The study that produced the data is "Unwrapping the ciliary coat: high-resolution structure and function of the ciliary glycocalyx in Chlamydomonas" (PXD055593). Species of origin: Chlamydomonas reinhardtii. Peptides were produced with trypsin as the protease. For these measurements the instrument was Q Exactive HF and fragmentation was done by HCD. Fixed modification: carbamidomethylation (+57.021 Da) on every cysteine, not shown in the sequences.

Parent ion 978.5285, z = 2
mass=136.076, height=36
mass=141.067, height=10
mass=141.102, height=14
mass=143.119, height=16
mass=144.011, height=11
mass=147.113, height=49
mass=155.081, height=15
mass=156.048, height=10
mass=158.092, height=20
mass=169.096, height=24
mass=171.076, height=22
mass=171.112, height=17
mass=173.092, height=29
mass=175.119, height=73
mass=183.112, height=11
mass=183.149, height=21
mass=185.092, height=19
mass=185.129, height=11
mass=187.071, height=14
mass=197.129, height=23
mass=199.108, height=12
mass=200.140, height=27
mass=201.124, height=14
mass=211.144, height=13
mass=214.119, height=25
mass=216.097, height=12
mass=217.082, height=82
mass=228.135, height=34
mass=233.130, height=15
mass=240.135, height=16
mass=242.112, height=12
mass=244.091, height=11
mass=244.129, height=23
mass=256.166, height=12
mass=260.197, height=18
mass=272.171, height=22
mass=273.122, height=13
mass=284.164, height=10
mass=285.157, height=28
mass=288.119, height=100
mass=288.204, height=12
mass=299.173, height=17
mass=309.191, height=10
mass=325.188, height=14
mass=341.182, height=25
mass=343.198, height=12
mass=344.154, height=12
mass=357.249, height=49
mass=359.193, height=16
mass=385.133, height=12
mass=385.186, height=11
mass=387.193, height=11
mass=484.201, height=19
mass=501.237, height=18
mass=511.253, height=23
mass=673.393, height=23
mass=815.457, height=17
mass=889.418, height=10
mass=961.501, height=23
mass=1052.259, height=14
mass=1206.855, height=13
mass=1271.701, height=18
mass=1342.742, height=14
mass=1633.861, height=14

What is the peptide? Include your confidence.
TDAVNIAAANSLAATTNPLK, near certain

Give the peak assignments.
147.11 is y1; 214.12 is internal AAA; 217.08 is b2; 244.13 is internal AAT; 256.17 is internal IAA; 260.20 is y2; 273.12 is internal ANS; 285.16 is internal AVN; 288.12 is b3; 299.17 is internal NIA; 325.19 is internal NPL; 343.20 is internal SLAA; 344.15 is internal AANS; 357.25 is y3; 359.19 is a4; 387.19 is b4; 484.20 is b5-17; 501.24 is b5; 673.39 is y6; 815.46 is y8; 1271.70 is y13; 1342.74 is y14